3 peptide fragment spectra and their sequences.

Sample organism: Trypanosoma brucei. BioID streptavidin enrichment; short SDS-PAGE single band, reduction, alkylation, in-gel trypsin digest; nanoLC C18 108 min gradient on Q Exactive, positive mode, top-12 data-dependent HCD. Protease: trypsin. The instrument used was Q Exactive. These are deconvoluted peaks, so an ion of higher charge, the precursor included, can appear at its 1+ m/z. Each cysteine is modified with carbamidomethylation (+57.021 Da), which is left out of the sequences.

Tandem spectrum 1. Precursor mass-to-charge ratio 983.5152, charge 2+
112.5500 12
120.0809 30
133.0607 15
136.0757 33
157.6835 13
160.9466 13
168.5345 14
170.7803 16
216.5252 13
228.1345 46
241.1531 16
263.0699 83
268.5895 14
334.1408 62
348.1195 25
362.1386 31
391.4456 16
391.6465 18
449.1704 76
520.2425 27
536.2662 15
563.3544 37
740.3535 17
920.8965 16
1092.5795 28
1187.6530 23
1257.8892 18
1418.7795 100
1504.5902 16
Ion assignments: 563.3544 (y5) | 1092.5795 (y10) | 1418.7795 (y14) | 334.1408 (b3) | 449.1704 (b4) | 228.1345 (internal-GGL) | 362.1386 (internal-VM(ox)D) | 120.0809 (Imm-F)
Ranking: {"SVM(ox)DVGGLVSDDIVFGIVK": "highly likely"}
Formula: C87H144N20O29S | Matched intensity: 49% | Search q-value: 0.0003 | Source protein: Adenylate kinase, putative (Tb10.70.5150, Q38BZ2) | Species: Trypanosoma brucei | Neutral mass: 1965.016 Da

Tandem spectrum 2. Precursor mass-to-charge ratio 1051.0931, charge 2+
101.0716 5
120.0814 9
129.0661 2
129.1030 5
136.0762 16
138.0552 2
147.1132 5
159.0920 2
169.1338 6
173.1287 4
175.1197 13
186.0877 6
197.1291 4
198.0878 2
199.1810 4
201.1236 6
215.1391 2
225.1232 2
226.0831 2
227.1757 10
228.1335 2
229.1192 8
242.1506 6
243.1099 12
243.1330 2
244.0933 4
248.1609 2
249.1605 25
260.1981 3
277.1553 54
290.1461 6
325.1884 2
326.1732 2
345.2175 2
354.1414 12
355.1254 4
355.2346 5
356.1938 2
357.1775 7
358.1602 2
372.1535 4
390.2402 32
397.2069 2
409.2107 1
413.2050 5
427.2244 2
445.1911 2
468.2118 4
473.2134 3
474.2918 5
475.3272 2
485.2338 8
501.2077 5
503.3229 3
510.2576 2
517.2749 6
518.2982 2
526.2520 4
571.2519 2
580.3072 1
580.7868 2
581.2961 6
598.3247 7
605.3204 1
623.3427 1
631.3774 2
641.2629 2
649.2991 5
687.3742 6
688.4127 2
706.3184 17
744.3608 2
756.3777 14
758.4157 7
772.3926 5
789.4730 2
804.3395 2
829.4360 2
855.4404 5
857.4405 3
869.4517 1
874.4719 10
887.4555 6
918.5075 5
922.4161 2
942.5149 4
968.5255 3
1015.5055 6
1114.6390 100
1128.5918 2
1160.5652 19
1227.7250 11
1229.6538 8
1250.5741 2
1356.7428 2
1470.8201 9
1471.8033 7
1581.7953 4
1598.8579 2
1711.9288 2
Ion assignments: 147.1132 (y1) | 260.1981 (y2) | 474.2918 (y4) | 688.4127 (y6) | 789.4730 (y7) | 918.5075 (y8) | 1114.6390 (y10) | 1227.7250 (y11) | 1356.7428 (y12) | 1470.8201 (y13) | 1598.8579 (y14) | 1711.9288 (y15) | 277.1553 (b2) | 390.2402 (b3) | 503.3229 (b4) | 631.3774 (b5) | 874.4719 (b7) | 129.1030 (y1-H2O) | 857.4405 (b7-NH3) | 249.1605 (a2) | 475.3272 (a4) | 169.1338 (internal-PV-CO) | 197.1291 (internal-PV) | 199.1810 (internal-II-CO) | 201.1236 (internal-VE-CO) | 215.1391 (internal-TL) | 225.1232 (internal-EI-H2O) | 226.0831 (internal-NE-H2O) | 227.1757 (internal-II) | 229.1192 (internal-VE) | 242.1506 (internal-LQ) | 243.1099 (internal-QN) | 243.1330 (internal-EI) | 244.0933 (internal-NE) | 326.1732 (internal-PVE) | 354.1414 (internal-QNE-H2O) | 355.2346 (internal-ILQ) | 356.1938 (internal-LQN) | 357.1775 (internal-NEI) | 372.1535 (internal-QNE) | 485.2338 (internal-LQNE) | 101.0716 (Imm-Q) | 136.0762 (Imm-Y)
Ranking: {"YIILQNEIPVETTLDVLK": "almost certain"}
Formula: C97H161N21O30 | Matched intensity: 63% | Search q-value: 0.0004 | Source protein: Ribokinase (Tb11.03.0090, Q387E8) | Species: Trypanosoma brucei | Neutral mass: 2100.172 Da

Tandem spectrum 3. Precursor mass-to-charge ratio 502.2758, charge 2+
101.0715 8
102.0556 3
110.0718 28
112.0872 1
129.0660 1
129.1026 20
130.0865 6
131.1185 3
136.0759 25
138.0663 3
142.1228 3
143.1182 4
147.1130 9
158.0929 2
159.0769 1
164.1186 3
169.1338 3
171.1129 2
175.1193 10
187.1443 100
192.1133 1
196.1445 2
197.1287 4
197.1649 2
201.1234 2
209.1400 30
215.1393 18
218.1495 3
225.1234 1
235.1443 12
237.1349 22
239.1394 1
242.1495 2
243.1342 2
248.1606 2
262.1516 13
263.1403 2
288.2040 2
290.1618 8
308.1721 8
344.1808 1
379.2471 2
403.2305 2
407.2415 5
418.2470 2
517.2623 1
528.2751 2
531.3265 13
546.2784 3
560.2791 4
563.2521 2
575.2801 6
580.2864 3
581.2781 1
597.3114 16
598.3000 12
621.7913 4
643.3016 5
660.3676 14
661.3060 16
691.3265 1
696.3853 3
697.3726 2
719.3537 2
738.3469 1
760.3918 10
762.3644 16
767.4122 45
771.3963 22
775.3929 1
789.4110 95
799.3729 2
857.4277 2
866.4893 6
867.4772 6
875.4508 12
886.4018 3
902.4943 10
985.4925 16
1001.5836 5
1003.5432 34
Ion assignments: 147.1130 (y1) | 531.3265 (y4) | 660.3676 (y5) | 789.4110 (y6) | 902.4943 (y7) | 215.1393 (b2) | 344.1808 (b3) | 129.1026 (y1-H2O) | 130.0865 (y1-NH3) | 771.3963 (y6-H2O) | 197.1287 (b2-H2O) | 187.1443 (a2) | 1003.5432 (p) | 528.2751 (internal-EELR) | 102.0556 (Imm-E) | 112.0872 (Imm-R-NH3)
Ranking: {"TIEELRDK": "highly likely"}
Formula: C42H74N12O16 | Matched intensity: 45% | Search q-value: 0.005 | Neutral mass: 1002.537 Da